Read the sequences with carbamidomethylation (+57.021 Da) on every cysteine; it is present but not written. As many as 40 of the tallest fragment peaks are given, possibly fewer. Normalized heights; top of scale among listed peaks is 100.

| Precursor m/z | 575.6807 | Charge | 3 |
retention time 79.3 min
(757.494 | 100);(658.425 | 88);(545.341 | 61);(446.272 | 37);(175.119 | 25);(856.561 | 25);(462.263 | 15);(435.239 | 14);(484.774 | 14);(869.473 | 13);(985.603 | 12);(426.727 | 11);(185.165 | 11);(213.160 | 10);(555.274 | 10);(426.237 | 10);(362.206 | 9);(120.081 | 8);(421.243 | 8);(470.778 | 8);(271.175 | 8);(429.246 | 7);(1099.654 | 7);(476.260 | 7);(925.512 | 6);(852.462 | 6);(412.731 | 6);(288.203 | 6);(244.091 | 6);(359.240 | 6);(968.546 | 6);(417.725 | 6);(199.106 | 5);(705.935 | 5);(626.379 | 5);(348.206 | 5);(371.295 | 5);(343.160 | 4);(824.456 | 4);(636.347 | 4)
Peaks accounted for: 545.341 [y_5] | 658.425 [y_6 +I] | 757.494 [y_7 +V] | 856.561 [y_8 +V] | 869.473 [b_7] | 435.239 [b_7++] | 968.546 [b_8 +V] | 484.774 [b_8++] | 426.237 [b_7-H2O++] | 426.727 [b_7-NH3++] | 476.260 [b_8-NH3++] | 185.165 [int VI-CO] | 213.160 [int VI] | 120.081 [F immonium]
Possible identities:
1) (+32.06)-MEGFPK(+32.06)DVVILGRSL [0.40]
Observed mass: 1724.020 Da

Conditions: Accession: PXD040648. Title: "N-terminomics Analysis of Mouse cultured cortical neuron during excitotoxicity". organism=Mus musculus. Sample details: strain: C57BL/6; material: primary cortical neurons (embryonic, 7 days in vitro); medium: neurobasal medium with B27; extract: N-terminal peptide enrichment (TAILS); fraction: fraction 2. Protease: trypsin. The measurements used LTQ Orbitrap as the mass spectrometer and HCD for fragmentation.